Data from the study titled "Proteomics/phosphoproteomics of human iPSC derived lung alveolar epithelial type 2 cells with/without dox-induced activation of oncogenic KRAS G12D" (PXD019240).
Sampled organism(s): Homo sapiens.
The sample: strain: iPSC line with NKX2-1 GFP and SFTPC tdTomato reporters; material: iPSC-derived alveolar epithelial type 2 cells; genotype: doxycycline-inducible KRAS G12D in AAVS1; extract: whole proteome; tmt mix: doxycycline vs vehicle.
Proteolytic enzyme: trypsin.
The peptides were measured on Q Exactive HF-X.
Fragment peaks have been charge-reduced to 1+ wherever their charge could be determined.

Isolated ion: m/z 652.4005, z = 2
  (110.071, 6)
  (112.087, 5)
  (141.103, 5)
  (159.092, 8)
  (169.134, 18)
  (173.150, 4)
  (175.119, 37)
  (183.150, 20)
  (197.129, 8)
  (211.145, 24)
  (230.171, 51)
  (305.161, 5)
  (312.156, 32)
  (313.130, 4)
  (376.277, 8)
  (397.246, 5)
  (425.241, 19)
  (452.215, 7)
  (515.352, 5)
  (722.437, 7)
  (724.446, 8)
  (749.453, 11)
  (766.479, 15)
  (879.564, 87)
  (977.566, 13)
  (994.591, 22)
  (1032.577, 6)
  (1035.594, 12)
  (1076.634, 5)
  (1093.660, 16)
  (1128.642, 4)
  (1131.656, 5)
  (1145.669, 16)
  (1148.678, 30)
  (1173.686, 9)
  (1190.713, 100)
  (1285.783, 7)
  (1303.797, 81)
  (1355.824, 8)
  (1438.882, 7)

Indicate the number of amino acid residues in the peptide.
Residue count: 9.

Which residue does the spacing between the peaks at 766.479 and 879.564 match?
For a gap of 113.085, the match is leucine or isoleucine (L/I), with residue mass 113.084.

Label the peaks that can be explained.
175.119 y1 | 766.479 y4 | 879.564 y5 | 994.591 y6 | 1093.660 y7 | 1190.713 y8 | 211.145 b2 | 425.241 b4 | 515.352 y2-NH3 | 749.453 y4-NH3 | 977.566 y6-NH3 | 1076.634 y7-NH3 | 1173.686 y8-NH3 | 183.150 a2 | 397.246 a4 | 1303.797 p | 169.134 internal PV-CO | 197.129 internal PV | 312.156 internal PVD | 112.087 imm. R-NH3 | 230.171 intact tag

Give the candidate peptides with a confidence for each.
LPVDIAYK[+229.1629]R (99%)

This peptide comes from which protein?
Desmoplakin (DSP, P15924), residues 2386 to 2394.

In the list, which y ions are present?
y1, y4, y5, y6, y7 and y8.

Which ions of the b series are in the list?
b2 and b4.

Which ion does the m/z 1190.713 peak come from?
The ion y8 gives the peak at m/z 1190.713; it corresponds to the last 8 residues (PVDIAYKR), charge 1+.